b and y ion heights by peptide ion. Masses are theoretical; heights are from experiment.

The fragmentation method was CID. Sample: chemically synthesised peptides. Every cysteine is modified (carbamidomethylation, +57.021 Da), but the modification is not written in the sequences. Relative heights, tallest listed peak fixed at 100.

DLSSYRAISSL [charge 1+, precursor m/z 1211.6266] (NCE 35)
<pre>
1096.600 100 <y10>
983.516 12 <y9>
1080.532 8 <b10>
722.347 5 <b6>
809.452 3 <y7>
906.468 2 <b8>
793.384 2 <b7>
993.500 2 <b9>
896.484 2 <y8>
646.388 1 <y6>
566.246 1 <b5>
490.287 1 <y5>
403.182 1 <b4>
</pre>

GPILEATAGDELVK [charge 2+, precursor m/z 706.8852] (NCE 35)
<pre>
903.478 100 <y9>
731.393 82 <y7>
660.356 80 <y6>
832.441 71 <y8>
1032.521 57 <y10>
678.374 34 <y13++>
581.329 28 <b6>
753.414 25 <b8>
1266.658 23 <b13>
682.377 22 <b7>
510.292 19 <b5>
488.308 14 <y4>
1167.589 12 <b12>
925.463 11 <b10>
603.335 10 <y5>
268.166 8 <b3>
381.250 8 <b4>
810.436 6 <b9>
1054.505 6 <b11>
359.265 5 <y3>
1145.605 5 <y11>
573.306 3 <y11++>
246.181 3 <y2>
452.243 2 <y9++>
416.724 2 <y8++>
366.200 1 <y7++>
</pre>

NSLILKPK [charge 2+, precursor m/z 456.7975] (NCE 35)
<pre>
598.429 100 <y5>
485.345 73 <y4>
315.166 60 <b3>
711.513 57 <y6>
399.776 23 <y7++>
428.250 23 <b4>
372.261 22 <y3>
244.166 21 <y2>
202.082 19 <b2>
356.260 9 <y6++>
541.334 8 <b5>
798.545 3 <y7>
669.429 3 <b6>
766.482 2 <b7>
147.113 1 <y1>
299.718 1 <y5++>
243.176 1 <y4++>
335.218 1 <b6++>
</pre>

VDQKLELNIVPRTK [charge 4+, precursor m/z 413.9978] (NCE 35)
<pre>
518.638 100 <y13+++>
501.314 33 <y4>
480.296 32 <y12+++>
470.759 14 <b8++>
470.801 14 <y8++>
471.256 14 <b4>
527.301 9 <b9++>
215.103 5 <b2>
600.383 4 <y5>
437.610 3 <y11+++>
535.322 3 <y9++>
591.864 3 <y10++>
940.510 3 <b8>
940.594 3 <y8>
357.195 3 <b6++>
357.217 3 <y9+++>
357.237 3 <y6++>
655.911 2 <y11++>
251.161 2 <y4++>
713.383 2 <b6>
713.467 2 <y6>
394.912 2 <y10+++>
300.695 1 <y5++>
314.203 1 <y8+++>
343.161 1 <b3>
584.340 1 <b5>
827.510 1 <y7>
826.467 1 <b7>
276.508 1 <y7+++>
719.941 1 <y12++>
404.262 1 <y3>
292.674 1 <b5++>
147.113 1 <y1>
1053.594 1 <b9>
576.835 1 <b10++>
248.160 1 <y2>
703.412 1 <b12++>
625.361 1 <b11++>
236.132 1 <b4++>
777.454 1 <y13++>
414.259 1 <y7++>
</pre>

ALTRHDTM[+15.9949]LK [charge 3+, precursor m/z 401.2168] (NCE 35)
<pre>
509.261 100 <y8++>
565.803 18 <y9++>
185.128 8 <b2>
290.172 8 <b5++>
508.280 8 <y4>
623.307 6 <y5>
347.685 6 <b6++>
528.269 5 <b9++>
471.727 5 <b8++>
458.737 2 <y7++>
442.277 1 <b4>
147.113 1 <y1>
312.157 1 <y5++>
254.644 1 <y4++>
260.197 1 <y2>
579.336 1 <b5>
760.366 1 <y6>
221.642 1 <b4++>
286.176 1 <b3>
407.232 1 <y3>
694.363 1 <b6>
795.411 1 <b7>
204.120 1 <y3++>
</pre>

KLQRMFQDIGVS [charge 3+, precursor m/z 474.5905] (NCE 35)
<pre>
658.861 100 <b11++>
609.327 14 <b10++>
647.335 14 <y11++>
590.793 8 <y10++>
580.816 3 <b9++>
524.274 3 <b8++>
466.760 2 <b7++>
262.140 1 <y3>
375.224 1 <y4>
205.118 1 <y2>
242.186 1 <b2>
618.309 1 <y6>
402.731 1 <b6++>
526.346 1 <b4>
526.763 1 <y9++>
329.197 1 <b5++>
370.245 1 <b3>
490.251 1 <y5>
765.378 1 <y7>
804.455 1 <b6>
657.386 1 <b5>
932.513 1 <b7>
896.418 1 <y8>
1047.540 1 <b8>
1217.646 1 <b10>
</pre>

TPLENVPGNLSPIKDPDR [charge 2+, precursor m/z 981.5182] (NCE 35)
<pre>
1308.691 100 <y12>
387.199 44 <y3>
1575.838 31 <b15>
654.346 24 <b6>
840.457 14 <y7>
927.489 12 <y8>
882.468 10 <y16++>
761.405 8 <y14++>
930.994 8 <y17++>
922.463 7 <b9>
555.277 6 <b5>
502.226 6 <y4>
1407.759 5 <y13>
1787.917 4 <b17>
1122.579 4 <b11>
630.321 4 <y5>
1040.573 4 <y9>
1035.547 4 <b10>
441.234 3 <b4>
1460.811 3 <b14>
825.926 3 <y15++>
1211.638 3 <y11>
1521.802 3 <y14>
1154.616 3 <y10>
808.420 2 <b8>
1650.845 2 <y15>
704.383 2 <y13++>
743.405 1 <y6>
788.422 1 <b15++>
751.398 1 <b7>
1332.716 1 <b13>
312.192 1 <b3>
894.462 1 <b17++>
290.146 1 <y2>
1219.632 1 <b12>
1763.929 1 <y16>
606.323 1 <y11++>
730.909 1 <b14++>
1672.891 1 <b16>
</pre>

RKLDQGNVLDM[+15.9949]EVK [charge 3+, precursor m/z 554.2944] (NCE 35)
<pre>
750.370 100 <y6>
637.286 41 <y5>
513.314 39 <b4>
708.351 34 <b12++>
456.257 27 <b8++>
849.439 21 <y7>
522.259 19 <y4>
398.287 15 <b3>
757.885 13 <b13++>
246.181 13 <y2>
570.312 12 <b10++>
375.689 11 <y6++>
425.223 8 <y7++>
406.722 8 <b7++>
812.437 7 <b7>
574.784 6 <y10++>
698.394 6 <b6>
641.373 5 <b5>
1020.503 4 <y9>
963.482 4 <y8>
257.161 4 <b4++>
643.830 3 <b11++>
911.506 3 <b8>
349.701 3 <b6++>
482.244 2 <y8++>
510.755 1 <y9++>
1139.617 1 <b10>
285.203 1 <b2>
321.190 1 <b5++>
1148.562 1 <y10>
319.147 1 <y5++>
688.840 1 <y12++>
1024.590 1 <b9>
261.633 1 <y4++>
188.116 1 <y3++>
</pre>

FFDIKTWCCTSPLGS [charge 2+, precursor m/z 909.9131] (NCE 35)
<pre>
1446.618 100 <b11>
881.349 68 <y8>
373.208 48 <y4>
828.881 48 <b13++>
1098.508 43 <b8>
857.392 41 <b14++>
721.319 38 <y7>
1359.586 32 <b10>
938.477 29 <b7>
1296.571 29 <y11>
1168.476 28 <y10>
410.171 26 <b3>
460.240 20 <y5>
752.398 17 <b6>
705.331 16 <y12++>
772.339 16 <b12++>
523.255 16 <b4>
1258.538 14 <b9>
1067.428 14 <y9>
1409.655 11 <y12>
836.379 10 <y14++>
762.845 10 <y13++>
680.297 9 <b10++>
723.813 7 <b11++>
1524.682 7 <y13>
651.350 5 <b5>
561.288 5 <y6>
295.144 3 <b2>
276.155 2 <y3>
1671.750 1 <y14>
1656.755 1 <b13>
1543.671 1 <b12>
</pre>

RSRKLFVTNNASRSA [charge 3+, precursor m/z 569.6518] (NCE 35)
<pre>
820.391 100 <y8>
719.343 91 <y7>
491.257 87 <y5>
644.368 85 <b11++>
605.300 72 <y6>
608.849 71 <b10++>
533.767 65 <y10++>
775.924 58 <y14++>
687.884 47 <b12++>
420.220 41 <y4>
444.282 31 <b7++>
394.748 30 <b6++>
400.242 27 <b3>
494.806 26 <b8++>
788.489 23 <b6>
919.459 23 <y9>
654.357 21 <y12++>
264.672 18 <b4++>
641.421 14 <b5>
333.188 13 <y3>
1066.528 13 <y10>
1179.612 11 <y11>
410.699 11 <y8++>
732.408 10 <y13++>
1307.707 10 <y12>
244.140 9 <b2>
200.624 8 <b3++>
809.450 7 <b14++>
321.214 6 <b5++>
360.175 5 <y7++>
177.087 5 <y2>
887.557 4 <b7>
590.309 2 <y11++>
246.132 2 <y5++>
303.154 1 <y6++>
1374.760 1 <b12>
167.098 1 <y3++>
1102.648 1 <b9>
</pre>

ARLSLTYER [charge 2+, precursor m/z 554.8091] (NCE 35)
<pre>
934.499 100 <b8>
881.473 87 <y7>
768.389 56 <y6>
805.457 34 <b7>
175.119 33 <y1>
568.273 28 <y4>
642.393 27 <b6>
681.357 23 <y5>
467.225 16 <y3>
228.146 16 <b2>
541.346 15 <b5>
519.291 8 <y8++>
428.262 5 <b4>
304.162 4 <y2>
341.182 3 <y5++>
341.230 3 <b3>
271.176 1 <b5++>
403.232 1 <b7++>
</pre>

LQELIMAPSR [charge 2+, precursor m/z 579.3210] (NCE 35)
<pre>
561.281 100 <y5>
916.492 18 <y8>
430.241 9 <y4>
674.365 8 <y6>
359.204 7 <y3>
242.150 6 <b2>
799.438 6 <b7>
787.449 5 <y7>
522.779 5 <y9++>
484.277 5 <b4>
728.401 5 <b6>
597.361 5 <b5>
371.193 4 <b3>
175.119 1 <y1>
983.523 1 <b9>
262.151 1 <y2>
896.491 1 <b8>
394.228 1 <y7++>
1044.551 1 <y9>
281.144 1 <y5++>
</pre>